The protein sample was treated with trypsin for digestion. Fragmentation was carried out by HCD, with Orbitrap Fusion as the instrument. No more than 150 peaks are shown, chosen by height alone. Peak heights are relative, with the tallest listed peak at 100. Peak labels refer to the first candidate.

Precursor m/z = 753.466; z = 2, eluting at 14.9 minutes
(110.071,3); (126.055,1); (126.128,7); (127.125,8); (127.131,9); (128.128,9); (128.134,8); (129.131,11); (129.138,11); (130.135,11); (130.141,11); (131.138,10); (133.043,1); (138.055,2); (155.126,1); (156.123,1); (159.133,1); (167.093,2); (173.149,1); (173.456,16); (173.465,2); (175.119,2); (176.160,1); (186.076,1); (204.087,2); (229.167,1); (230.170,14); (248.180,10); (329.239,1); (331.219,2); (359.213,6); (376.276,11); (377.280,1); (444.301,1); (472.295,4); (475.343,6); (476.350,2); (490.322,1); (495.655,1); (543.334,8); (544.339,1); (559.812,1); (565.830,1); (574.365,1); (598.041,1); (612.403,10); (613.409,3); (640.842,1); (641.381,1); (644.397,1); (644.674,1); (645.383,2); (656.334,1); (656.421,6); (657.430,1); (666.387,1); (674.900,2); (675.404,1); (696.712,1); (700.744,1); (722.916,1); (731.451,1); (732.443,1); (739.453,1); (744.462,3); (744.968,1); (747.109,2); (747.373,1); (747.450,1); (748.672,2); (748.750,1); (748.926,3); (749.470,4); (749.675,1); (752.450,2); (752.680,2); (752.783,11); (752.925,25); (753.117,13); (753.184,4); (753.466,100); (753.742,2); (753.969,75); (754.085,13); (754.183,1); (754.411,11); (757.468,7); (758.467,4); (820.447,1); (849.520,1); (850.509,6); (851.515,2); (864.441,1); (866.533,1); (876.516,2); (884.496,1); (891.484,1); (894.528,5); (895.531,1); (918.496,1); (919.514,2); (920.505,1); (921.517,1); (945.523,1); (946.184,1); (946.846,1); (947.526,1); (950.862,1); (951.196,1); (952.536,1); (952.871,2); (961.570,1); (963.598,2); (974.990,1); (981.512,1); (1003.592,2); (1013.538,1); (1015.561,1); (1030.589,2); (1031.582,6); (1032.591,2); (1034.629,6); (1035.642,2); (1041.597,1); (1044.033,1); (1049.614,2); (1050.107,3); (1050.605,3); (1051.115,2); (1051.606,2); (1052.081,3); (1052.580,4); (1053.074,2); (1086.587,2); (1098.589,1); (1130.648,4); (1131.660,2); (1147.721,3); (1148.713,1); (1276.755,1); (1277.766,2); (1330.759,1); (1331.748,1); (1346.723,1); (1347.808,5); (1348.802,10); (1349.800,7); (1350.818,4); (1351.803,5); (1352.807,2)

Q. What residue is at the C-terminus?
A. The residue is lysine (K).

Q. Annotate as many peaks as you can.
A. Imm-H 110.071; tag reporter 126.128; tag reporter 127.125; tag reporter 127.131; tag reporter 128.128; tag reporter 128.134; tag reporter 129.131; tag reporter 129.138; tag reporter 130.135; tag reporter 130.141; tag reporter 131.138; whole tag 230.170; a1 331.219; b1 359.213; y1 376.276; y1 13C 377.280; a2 444.301; b2 472.295; y2 475.343; y2 13C 476.350; b3 543.334; b3 13C 544.339; b8^2+ 565.830; y8^2+ 574.365; y3 612.403; y3 13C 613.409; b4 656.421; b4 13C 657.430; y4-H2O 731.451; y4-NH3 732.443; b5-H2O 739.453; precursor-H2O^2+ 744.462; precursor-H2O^2+ 13C 744.968; y4 749.470; precursor^2+ 753.466; precursor^2+ 13C 753.969; b5 757.468; b5 13C 758.467; y5 850.509; y5 13C 851.515; a6 866.533; b6-H2O 876.516; b6 894.528; b6 13C 895.531; y6 963.598; a7 1003.592; b7 1031.582; b7 13C 1032.591; y7 1034.629; y7 13C 1035.642; b8 1130.648; b8 13C 1131.660; y8 1147.721

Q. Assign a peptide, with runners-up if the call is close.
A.
1) [TMT6plex]-EIAITHHVK[TMT6plex] | 99%

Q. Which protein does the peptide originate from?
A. Ribosomal protein S6 kinase alpha-3 (RPS6KA3, P51812), residues 49 to 57.

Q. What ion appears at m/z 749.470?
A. Peak at m/z 749.470, assigned y4: the last 4 residues (HHVK), charge 1+.

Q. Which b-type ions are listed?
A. b1, b2, b3, b4, b5, b6, b7 and b8.

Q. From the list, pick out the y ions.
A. y1, y2, y3, y4, y5, y6, y7 and y8.